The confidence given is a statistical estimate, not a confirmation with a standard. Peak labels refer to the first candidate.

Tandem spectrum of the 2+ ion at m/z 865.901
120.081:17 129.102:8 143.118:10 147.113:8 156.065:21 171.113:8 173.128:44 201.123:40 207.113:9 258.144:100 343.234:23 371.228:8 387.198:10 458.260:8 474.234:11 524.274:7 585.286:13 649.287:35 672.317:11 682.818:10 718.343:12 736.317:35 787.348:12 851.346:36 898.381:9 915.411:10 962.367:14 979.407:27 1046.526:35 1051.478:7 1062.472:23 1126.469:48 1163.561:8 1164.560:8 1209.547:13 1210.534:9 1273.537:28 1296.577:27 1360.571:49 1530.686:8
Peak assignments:
120.081,imm F
129.102,y1-H2O
143.118,int. LG-CO
147.113,y1
171.113,int. LG
173.128,a2
201.123,b2
258.144,b3
343.234,a4
371.228,b4
458.260,b5
585.286,y5-CH4SO
649.287,y5
672.317,y6-CH4SO
736.317,y6
787.348,y7-CH4SO
851.346,y7
915.411,y8-CH4SO
962.367,y8-NH3
979.407,y8
1062.472,y9-CH4SO
1126.469,y9
1209.547,y10-CH4SO
1273.537,y10
1296.577,y11-CH4SO
1360.571,y11
1530.686,y13
Matches:
1. SLGLSFFQDSPM(+15.99)EEK, 99%
Formula: C76H115N17O27S
Theoretical neutral mass: 1729.7869 Da
Bond coverage: 10 of 14
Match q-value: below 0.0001
Order not shown by the fragments: S1-L2, P11-E14

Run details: This one is from Arabidopsis thaliana. Sample conditions: material: seedlings; time: 8 days growth, 6 h biotin labelling; medium: liquid medium; extract: streptavidin-purified biotinylated proteins, on-bead trypsin digest. Digestion of the proteins employed trypsin. MS instrument: Q Exactive Plus.